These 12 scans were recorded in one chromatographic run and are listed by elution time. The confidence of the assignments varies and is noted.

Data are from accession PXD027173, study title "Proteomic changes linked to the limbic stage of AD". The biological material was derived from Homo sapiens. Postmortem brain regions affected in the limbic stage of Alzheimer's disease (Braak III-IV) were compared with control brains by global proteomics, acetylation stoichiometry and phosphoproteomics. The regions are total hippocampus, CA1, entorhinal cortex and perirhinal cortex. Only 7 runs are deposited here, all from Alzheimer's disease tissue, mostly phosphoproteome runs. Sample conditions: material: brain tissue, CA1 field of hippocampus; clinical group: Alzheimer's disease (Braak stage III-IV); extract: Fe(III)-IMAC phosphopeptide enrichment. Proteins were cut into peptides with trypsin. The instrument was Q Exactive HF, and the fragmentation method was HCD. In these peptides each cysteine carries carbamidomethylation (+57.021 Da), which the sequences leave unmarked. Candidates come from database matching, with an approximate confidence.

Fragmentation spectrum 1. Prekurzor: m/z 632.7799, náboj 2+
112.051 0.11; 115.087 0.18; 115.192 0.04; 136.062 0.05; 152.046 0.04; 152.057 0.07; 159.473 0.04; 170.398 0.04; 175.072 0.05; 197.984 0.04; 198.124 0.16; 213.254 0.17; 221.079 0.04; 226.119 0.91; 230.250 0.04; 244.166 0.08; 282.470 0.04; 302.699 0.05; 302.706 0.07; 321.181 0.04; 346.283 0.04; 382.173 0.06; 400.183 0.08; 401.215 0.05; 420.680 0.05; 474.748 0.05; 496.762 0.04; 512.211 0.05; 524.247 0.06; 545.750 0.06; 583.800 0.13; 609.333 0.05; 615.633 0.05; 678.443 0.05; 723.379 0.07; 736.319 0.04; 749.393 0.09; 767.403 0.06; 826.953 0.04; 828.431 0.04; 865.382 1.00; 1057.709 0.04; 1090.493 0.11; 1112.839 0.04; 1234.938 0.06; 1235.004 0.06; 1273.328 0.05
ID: SSPQPQQTS(+79.97)PK, more likely than not, 75%; alternatively SSPQPQQT(+79.97)SPK, less likely, 15%
These differ only in where the modification sits.
Peak identities (top candidate): 175.072 (b2), 244.166 (y2), 382.173 (b4-18), 400.183 (b4), 496.762 (y9-98^2), 512.211 (y4), 545.750 (y9^2), 736.319 (b7-17), 767.403 (y7-98), 865.382 (y7), 1090.493 (y9)

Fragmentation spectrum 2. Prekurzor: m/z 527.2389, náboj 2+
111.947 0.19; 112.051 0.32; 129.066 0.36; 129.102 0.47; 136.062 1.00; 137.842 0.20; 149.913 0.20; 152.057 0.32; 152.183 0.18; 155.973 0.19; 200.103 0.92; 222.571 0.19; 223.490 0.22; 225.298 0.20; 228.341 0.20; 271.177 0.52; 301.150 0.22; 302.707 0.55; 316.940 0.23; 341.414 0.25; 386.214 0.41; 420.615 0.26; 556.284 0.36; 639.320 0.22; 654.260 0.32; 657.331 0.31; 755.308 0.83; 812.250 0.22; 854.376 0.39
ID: AGAVTST(+79.97)PNR, more likely than not, 65%; alternatively AGAVTS(+79.97)TPNR, less likely, 35%
These differ only in where the modification sits.
Peak identities (top candidate): 129.066 (b2), 200.103 (b3), 386.214 (y3), 556.284 (y5-98), 654.260 (y5), 657.331 (y6-98), 755.308 (y6), 854.376 (y7)

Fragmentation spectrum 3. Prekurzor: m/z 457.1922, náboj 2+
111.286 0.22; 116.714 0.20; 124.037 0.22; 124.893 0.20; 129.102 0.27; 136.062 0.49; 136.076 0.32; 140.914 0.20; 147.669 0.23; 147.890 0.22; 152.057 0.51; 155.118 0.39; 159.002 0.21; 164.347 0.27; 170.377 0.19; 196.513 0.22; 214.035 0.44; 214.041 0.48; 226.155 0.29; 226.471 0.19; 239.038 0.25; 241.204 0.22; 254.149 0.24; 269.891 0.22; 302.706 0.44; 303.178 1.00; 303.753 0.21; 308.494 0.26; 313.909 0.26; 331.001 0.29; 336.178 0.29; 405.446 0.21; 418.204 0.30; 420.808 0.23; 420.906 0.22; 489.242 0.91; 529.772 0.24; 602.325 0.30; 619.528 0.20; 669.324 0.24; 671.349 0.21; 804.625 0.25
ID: GSS(+79.97)LADQR, highly likely, 95%
Peak identities: 303.178 (y2), 336.178 (y6-98^2), 418.204 (y3), 489.242 (y4), 602.325 (y5), 671.349 (y6-98)

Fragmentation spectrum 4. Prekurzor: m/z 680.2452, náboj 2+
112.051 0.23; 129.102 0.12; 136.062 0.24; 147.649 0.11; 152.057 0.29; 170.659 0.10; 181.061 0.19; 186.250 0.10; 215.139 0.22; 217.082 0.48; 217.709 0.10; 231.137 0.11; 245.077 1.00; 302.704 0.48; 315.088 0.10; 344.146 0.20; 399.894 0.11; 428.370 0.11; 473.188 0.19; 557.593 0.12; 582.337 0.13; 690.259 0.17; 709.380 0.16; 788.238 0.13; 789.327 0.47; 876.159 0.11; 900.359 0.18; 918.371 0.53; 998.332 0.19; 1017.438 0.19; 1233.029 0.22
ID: DEVEVS(+79.97)DDDEK, highly likely, 90%
Peak identities: 129.102 (y1-18), 217.082 (a2), 245.077 (b2), 344.146 (b3), 473.188 (b4), 690.259 (y6-98), 788.238 (y6), 789.327 (y7-98), 918.371 (y8-98), 998.332 (y8-18), 1017.438 (y9-98)

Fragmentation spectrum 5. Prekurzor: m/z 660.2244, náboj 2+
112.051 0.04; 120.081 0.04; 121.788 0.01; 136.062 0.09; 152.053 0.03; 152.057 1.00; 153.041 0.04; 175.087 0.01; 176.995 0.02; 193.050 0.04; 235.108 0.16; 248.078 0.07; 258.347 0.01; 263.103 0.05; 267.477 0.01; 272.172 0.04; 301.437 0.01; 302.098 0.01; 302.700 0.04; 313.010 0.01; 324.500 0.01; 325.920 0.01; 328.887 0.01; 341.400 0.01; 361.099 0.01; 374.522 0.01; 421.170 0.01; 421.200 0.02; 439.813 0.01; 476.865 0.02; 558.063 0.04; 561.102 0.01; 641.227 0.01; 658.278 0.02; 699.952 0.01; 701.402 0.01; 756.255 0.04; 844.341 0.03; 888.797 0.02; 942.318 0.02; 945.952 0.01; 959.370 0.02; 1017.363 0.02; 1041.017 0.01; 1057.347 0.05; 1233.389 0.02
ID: DFDGEDSDS(+79.97)PR, more likely than not, 80%; alternatively DFDGEDS(+79.97)DSPR, less likely, 20%
These differ only in where the modification sits.
Peak identities (top candidate): 120.081 (immonium F), 235.108 (a2), 263.103 (b2), 272.172 (y2), 302.098 (internal DGE), 641.227 (y5), 658.278 (y6-98), 756.255 (y6), 844.341 (y8-98), 942.318 (y8), 959.370 (y9-98), 1057.347 (y9)

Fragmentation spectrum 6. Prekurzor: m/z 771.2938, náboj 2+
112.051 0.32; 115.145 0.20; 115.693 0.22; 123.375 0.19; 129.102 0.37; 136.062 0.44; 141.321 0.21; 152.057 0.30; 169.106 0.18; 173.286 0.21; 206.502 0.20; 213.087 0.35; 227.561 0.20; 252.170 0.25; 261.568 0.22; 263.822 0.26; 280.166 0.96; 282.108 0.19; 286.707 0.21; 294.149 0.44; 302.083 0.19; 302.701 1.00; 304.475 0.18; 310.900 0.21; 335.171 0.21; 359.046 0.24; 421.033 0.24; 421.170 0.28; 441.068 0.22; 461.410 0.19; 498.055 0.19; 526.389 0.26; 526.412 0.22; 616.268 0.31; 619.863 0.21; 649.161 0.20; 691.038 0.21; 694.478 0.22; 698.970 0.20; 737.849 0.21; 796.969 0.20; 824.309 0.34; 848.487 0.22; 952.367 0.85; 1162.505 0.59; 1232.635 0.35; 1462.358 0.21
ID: DPS(+79.97)PIQDGNEDM(+15.99)K, highly likely, 90%
Peak identities: 129.102 (y1-18), 213.087 (b2), 282.108 (b3-98), 294.149 (y2), 616.268 (y11-98^2), 824.309 (y7), 952.367 (y8), 1162.505 (y10)

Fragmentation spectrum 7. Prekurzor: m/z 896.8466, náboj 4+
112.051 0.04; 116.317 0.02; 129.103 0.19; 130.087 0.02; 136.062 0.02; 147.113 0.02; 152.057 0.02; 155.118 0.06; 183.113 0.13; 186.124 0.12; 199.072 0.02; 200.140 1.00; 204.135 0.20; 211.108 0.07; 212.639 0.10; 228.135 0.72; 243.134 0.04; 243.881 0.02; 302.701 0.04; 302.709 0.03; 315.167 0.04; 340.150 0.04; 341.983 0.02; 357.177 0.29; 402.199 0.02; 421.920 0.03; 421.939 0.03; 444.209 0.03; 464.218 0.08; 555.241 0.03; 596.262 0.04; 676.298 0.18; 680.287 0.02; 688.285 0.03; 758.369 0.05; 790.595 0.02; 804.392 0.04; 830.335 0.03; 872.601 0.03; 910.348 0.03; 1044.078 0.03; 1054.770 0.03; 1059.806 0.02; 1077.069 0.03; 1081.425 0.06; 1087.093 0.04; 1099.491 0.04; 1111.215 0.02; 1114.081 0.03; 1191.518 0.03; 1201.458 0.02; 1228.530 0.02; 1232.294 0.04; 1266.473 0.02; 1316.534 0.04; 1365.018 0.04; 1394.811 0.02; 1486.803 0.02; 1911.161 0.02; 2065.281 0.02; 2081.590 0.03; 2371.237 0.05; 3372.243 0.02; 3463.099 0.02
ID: NLESEGKPEDEGS(+79.97)TEDEGKS(+79.97)DEEEKPDMEGK, about even, 60%; alternatively NLESEGKPEDEGST(+79.97)EDEGKS(+79.97)DEEEKPDMEGK, less likely, 25%
These differ only in where the modification sits.
Peak identities (top candidate): 129.103 (y1-18), 130.087 (y1-17), 147.113 (y1), 186.124 (y2-18), 200.140 (a2), 204.135 (y2), 211.108 (b2-17), 228.135 (b2), 243.134 (internal LE), 315.167 (y3-18), 340.150 (b3-17), 357.177 (b3), 402.199 (internal SEGK), 444.209 (b4), 464.218 (y4), 555.241 (b5-18), 596.262 (y10^2), 676.298 (y6), 688.285 (y12-98^2), 758.369 (b7), 804.392 (y7), 1099.491 (b10), 1191.518 (y10), 1228.530 (b11), 1365.018 (y24-98^2)

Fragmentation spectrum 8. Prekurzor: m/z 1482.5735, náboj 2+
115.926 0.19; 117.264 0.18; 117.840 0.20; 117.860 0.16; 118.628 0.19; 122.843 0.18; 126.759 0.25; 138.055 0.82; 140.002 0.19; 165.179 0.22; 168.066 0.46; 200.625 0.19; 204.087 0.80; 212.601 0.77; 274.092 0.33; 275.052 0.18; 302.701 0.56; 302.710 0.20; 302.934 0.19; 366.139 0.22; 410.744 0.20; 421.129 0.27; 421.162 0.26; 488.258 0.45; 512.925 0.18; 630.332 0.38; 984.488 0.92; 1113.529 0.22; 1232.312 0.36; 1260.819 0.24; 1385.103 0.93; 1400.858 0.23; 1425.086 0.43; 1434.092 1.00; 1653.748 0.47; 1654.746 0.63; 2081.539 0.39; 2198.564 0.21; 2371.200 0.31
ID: none found

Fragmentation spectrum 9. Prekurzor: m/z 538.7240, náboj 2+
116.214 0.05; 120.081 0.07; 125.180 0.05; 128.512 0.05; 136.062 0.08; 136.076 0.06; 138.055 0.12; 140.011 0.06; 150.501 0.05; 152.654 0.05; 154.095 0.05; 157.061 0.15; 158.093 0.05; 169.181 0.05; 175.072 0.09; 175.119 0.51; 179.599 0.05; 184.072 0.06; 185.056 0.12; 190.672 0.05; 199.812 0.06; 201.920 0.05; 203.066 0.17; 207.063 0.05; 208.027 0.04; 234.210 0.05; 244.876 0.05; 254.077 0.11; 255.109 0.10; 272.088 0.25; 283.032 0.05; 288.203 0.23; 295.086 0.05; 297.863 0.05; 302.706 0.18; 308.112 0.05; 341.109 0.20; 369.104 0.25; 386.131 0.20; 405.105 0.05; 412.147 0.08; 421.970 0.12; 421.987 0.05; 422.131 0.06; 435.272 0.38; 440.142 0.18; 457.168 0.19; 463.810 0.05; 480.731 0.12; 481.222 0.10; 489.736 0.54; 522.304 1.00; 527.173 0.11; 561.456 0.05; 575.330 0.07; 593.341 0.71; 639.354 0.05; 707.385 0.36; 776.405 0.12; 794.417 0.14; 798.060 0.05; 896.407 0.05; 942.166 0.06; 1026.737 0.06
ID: S(+79.97)DSNASFLR, more likely than not, 75%; alternatively SDS(+79.97)NASFLR, less likely, 25%
These differ only in where the modification sits.
Peak identities (top candidate): 120.081 (immonium F), 140.011 (a1), 158.093 (y1-17), 175.072 (internal DS-28), 175.119 (y1), 185.056 (b2-98), 203.066 (internal DS), 272.088 (b3-98), 283.032 (b2), 288.203 (y2), 386.131 (b4-98), 435.272 (y3), 457.168 (b5-98), 489.736 (p-98^2), 522.304 (y4), 575.330 (y5-18), 593.341 (y5), 707.385 (y6), 776.405 (y7-18), 794.417 (y7)

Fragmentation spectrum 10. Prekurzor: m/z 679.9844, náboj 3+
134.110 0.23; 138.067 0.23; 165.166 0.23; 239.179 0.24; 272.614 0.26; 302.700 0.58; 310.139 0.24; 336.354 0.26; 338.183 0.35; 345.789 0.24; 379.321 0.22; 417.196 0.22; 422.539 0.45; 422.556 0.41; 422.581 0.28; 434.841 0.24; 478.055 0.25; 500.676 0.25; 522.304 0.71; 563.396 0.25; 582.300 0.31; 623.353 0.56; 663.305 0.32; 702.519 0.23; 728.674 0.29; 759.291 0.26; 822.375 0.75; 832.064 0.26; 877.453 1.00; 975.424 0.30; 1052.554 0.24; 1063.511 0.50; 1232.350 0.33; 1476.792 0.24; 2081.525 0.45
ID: SPNHGTVELQGS(+79.97)QTALYR, highly likely, 90%
Peak identities: 338.183 (y2), 522.304 (y4), 623.353 (y5), 822.375 (b8), 877.453 (y8-98), 975.424 (y8), 1063.511 (b10)

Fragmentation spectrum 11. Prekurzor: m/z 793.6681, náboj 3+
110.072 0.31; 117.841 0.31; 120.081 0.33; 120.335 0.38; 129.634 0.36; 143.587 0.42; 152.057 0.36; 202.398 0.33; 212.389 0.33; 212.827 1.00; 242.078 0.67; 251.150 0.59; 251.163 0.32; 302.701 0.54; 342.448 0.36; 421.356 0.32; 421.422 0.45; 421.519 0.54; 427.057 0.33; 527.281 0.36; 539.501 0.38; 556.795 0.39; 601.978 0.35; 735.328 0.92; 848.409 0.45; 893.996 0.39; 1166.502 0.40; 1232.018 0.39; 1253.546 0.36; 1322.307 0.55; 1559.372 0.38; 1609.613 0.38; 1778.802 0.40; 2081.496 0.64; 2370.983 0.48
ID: GSDPGTS(+79.97)PPHLSTCGLGTGEESR, about even, 40%; alternatively GS(+79.97)DPGTSPPHLSTCGLGTGEESR, less likely, 10%; alternatively GSDPGT(+79.97)SPPHLSTCGLGTGEESR, less likely, 5%
These differ only in where the modification sits.
Peak identities (top candidate): 110.072 (immonium H), 242.078 (b3-18), 735.328 (y7), 848.409 (y8), 1166.502 (y11), 1253.546 (y12)

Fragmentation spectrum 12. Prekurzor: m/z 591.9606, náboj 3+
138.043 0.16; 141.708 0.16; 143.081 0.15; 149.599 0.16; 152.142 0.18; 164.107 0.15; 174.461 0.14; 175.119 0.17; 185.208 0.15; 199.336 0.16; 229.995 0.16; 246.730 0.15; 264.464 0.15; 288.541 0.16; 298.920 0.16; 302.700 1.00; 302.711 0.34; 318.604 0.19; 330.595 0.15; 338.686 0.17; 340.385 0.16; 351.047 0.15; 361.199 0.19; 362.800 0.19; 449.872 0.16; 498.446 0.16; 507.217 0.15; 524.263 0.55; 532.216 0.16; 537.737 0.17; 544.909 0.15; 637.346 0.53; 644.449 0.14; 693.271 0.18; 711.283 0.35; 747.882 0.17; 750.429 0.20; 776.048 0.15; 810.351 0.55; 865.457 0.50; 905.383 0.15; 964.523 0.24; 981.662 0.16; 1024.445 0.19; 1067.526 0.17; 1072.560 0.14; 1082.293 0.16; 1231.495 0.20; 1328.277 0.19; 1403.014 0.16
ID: RGS(+79.97)SGSVVVDLLYWR, about even, 40%; alternatively RGSS(+79.97)GSVVVDLLYWR, about even, 40%; alternatively RGSSGS(+79.97)VVVDLLYWR, less likely, 15%
These differ only in where the modification sits.
Peak identities (top candidate): 175.119 (y1), 361.199 (y2), 524.263 (y3), 637.346 (y4), 693.271 (b7-18), 711.283 (b7), 750.429 (y5), 810.351 (b8), 865.457 (y6), 964.523 (y7), 1024.445 (b10)